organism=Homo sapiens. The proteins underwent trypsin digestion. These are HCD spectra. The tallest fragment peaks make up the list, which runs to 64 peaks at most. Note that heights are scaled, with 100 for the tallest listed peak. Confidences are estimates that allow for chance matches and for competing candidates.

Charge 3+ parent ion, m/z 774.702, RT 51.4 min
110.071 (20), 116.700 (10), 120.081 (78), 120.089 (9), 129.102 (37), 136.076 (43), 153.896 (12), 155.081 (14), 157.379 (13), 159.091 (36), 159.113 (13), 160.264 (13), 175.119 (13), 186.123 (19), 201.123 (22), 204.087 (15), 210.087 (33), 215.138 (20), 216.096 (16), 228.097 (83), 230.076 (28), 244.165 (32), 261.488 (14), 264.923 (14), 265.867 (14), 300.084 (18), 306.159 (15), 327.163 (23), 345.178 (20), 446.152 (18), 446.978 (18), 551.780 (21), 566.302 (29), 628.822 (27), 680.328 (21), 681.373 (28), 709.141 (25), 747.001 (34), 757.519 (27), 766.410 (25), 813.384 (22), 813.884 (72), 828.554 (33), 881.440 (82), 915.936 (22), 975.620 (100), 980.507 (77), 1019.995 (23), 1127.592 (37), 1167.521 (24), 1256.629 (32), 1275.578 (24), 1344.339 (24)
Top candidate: ASSVFWQ[+0.9840]QMEFVDSLHGQPK [low]; alternatively ASSVFWQQ[+0.9840]MEFVDSLHGQPK [low]
Observed mass: 2321.084 Da
Peak identities for the first candidate:
110.071 20 H immonium
116.700 10 unknown
120.081 78 F immonium
120.089 9 unknown
129.102 37 y1-H2O
136.076 43 unknown
153.896 12 unknown
155.081 14 unknown
157.379 13 unknown
159.091 36 W immonium
159.113 13 unknown
160.264 13 unknown
175.119 13 unknown
186.123 19 unknown
201.123 22 int(SL)
204.087 15 unknown
210.087 33 unknown
215.138 20 unknown
216.096 16 unknown
228.097 83 b3-H2O
230.076 28 unknown
244.165 32 y2
261.488 14 unknown
264.923 14 unknown
265.867 14 unknown
300.084 18 unknown
306.159 15 unknown
327.163 23 b4-H2O
345.178 20 b4
446.152 18 unknown
446.978 18 unknown
551.780 21 unknown
566.302 29 y5
628.822 27 y11++
680.328 21 unknown
681.373 28 unknown
709.141 25 unknown
747.001 34 unknown
757.519 27 unknown
766.410 25 y7
813.384 22 unknown
813.884 72 y14-H2O++
828.554 33 unknown
881.440 82 y8
915.936 22 y15++
975.620 100 unknown
980.507 77 y9
1019.995 23 unknown
1127.592 37 y10
1167.521 24 unknown
1256.629 32 y11
1275.578 24 unknown
1344.339 24 unknown